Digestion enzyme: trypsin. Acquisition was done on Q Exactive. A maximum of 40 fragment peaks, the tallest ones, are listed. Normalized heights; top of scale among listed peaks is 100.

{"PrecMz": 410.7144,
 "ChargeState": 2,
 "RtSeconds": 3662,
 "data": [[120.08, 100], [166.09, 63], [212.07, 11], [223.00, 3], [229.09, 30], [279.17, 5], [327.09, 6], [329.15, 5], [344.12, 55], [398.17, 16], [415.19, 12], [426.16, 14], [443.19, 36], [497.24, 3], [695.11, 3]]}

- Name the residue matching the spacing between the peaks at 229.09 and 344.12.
  A difference of 115.03 is observed; it matches aspartate (D), residue mass 115.03.

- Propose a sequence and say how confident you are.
  * NNDVVLF: 99%

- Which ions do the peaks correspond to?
  imm. F = 120.08; y1 = 166.09; b2-17 = 212.07; b2 = 229.09; y2 = 279.17; b3-17 = 327.09; int NDV = 329.15; b3 = 344.12; a4 = 415.19; b4-17 = 426.16; b4 = 443.19

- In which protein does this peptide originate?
  Glutaredoxin (BruAb1_0848, Q57DS0), residues 34 to 40.